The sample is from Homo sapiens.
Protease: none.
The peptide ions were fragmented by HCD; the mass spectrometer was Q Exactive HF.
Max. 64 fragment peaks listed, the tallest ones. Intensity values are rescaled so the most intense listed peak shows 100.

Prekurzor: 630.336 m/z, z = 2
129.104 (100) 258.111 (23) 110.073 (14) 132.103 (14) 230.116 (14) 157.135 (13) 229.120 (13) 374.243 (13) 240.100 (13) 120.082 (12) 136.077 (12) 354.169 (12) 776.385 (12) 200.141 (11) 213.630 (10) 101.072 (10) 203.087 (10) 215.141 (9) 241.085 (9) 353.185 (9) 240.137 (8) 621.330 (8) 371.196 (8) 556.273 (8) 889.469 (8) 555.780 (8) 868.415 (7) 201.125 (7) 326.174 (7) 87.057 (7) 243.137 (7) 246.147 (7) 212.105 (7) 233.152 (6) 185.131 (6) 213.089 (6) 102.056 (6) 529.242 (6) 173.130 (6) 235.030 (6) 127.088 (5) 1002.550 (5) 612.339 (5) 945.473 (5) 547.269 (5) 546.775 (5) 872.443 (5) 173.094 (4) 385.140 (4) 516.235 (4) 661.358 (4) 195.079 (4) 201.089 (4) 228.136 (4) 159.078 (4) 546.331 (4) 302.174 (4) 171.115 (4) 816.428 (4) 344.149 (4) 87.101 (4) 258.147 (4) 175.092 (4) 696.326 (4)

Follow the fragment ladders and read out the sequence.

The neutral mass calculated from the precursor m/z 630.336 and charge 2+ is 1258.657 Da.

y ladder from the C-terminus, baseline water + proton = 19.018:
y1 132.103: +113.085 = L/I
y2 246.147: +114.044 = N
y3 374.243: +128.096 = K
y5 546.331: +172.088 = perhaps A + T (order unknown)
y6 661.358: +115.027 = D
y7 776.385: +115.027 = D
y8 889.469: +113.084 = L/I
y9 1002.550: +113.081 = L/I
What remains between the final y ion and the whole peptide (MH+)? 257.11 = perhaps A + W, or E + Q (order unknown)

b ions read from the N-terminal end; the starting point is a proton (1.007):
b2 258.111: +257.104 = perhaps A + W, or E + Q (order unknown)
b3 371.196: +113.085 = L/I

So far the sequence reads [257.104]LLDD[172.088]KNL, with masses in place of the unread parts. I and L are not distinguished.

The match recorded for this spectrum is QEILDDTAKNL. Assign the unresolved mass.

QE accounts for the 257.104 gap (calc. 257.101).
TA accounts for the 172.088 gap (calc. 172.085).
Calculated mass 1258.640 Da; observed 1258.657 Da.

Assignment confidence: 99%
Explained peaks:
- imm. N, 87.06
- a1, 101.07
- imm. E, 102.06
- y1, 132.10
- y2-H2O, 228.14
- y2-NH3, 229.12
- a2, 230.12
- b2-H2O, 240.10
- b2-NH3, 241.09
- y2, 246.15
- b2, 258.11
- LDD internal, 344.15
- b3-H2O, 353.19
- b3-NH3, 354.17
- b3, 371.20
- y3, 374.24
- y5, 546.33
- b10-H2O++, 555.78
- b10-NH3++, 556.27
- precursor-H2O++, 621.33
- y6, 661.36
- b6-H2O, 696.33
- y7, 776.39
- b8-H2O, 868.42
- y8-NH3, 872.44
- y8, 889.47
- y9, 1002.55